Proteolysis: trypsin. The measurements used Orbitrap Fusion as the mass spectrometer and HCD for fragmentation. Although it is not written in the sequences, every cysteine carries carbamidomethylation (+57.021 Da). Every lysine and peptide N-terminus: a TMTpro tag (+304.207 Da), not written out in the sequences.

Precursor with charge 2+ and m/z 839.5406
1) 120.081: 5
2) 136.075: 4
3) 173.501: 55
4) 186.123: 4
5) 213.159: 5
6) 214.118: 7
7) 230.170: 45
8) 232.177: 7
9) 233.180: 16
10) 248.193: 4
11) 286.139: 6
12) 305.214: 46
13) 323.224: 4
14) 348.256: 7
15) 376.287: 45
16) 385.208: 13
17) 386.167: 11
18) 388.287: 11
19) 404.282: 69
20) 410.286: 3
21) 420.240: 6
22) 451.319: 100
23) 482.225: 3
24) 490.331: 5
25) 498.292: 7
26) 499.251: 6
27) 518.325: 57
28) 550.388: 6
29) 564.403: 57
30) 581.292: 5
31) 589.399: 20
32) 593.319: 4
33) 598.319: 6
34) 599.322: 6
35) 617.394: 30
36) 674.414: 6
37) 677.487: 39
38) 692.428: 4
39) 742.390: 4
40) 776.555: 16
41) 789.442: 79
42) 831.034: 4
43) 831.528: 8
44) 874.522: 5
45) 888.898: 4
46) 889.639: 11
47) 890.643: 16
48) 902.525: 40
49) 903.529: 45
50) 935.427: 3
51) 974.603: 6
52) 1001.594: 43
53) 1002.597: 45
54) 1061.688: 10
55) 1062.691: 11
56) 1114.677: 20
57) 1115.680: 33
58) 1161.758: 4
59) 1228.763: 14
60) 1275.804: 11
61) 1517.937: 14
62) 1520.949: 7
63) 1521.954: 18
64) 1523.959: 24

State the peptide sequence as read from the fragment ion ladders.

The precursor has m/z 839.5406 and charge 2+, which gives a neutral mass of 1677.067 Da.

y series from the C-terminal end, starting value H2O + H+ (19.018):
y1 451.319: +432.301 = K(+304.21)
y2 564.403: +113.084 = L/I
y3 677.487: +113.084 = L/I
y4 776.555: +99.068 = V
y5 889.639: +113.084 = L/I
y7 1061.688: +172.049 = a gap that may be D + G (this step gives no order)
From the final y ion to the whole peptide (MH+): 616.39 = an unassigned stretch

b series from the N-terminal end, starting value H+ (1.007):
b1 404.282: +403.275 = V with the terminal +304.21
b2 518.325: +114.043 = N
b3 617.394: +99.069 = V
b4 674.414: +57.020 = G
b5 789.442: +115.028 = D
b6 902.525: +113.083 = L/I
b7 1001.594: +99.069 = V
b8 1114.677: +113.083 = L/I
The whole peptide (MH+ - H2O) lies 545.39 above the last b ion, matching a gap that may be K(+304.21) + L/I (this step gives no order)

VNVGDIVIIK is the matched peptide, and its calculated mass is 1677.069 Da. Telling L from I takes more than these masses.

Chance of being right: 99%
What each peak is: 451.319 is y1 | 564.403 is y2 | 677.487 is y3 | 776.555 is y4 | 889.639 is y5 | 1061.688 is y7 | 404.282 is b1 | 518.325 is b2 | 617.394 is b3 | 674.414 is b4 | 789.442 is b5 | 902.525 is b6 | 1001.594 is b7 | 1114.677 is b8 | 376.287 is a1 | 490.331 is a2 | 589.399 is a3 | 831.034 is precursor-NH3^2 | 186.123 is internal NV-CO | 213.159 is internal IV | 214.118 is internal NV | 286.139 is internal GDI | 385.208 is internal VGDI | 386.167 is internal NVGD | 305.214 is intact tag | 903.529 is b6 isotope | 1002.597 is b7 isotope | 1062.691 is y7 isotope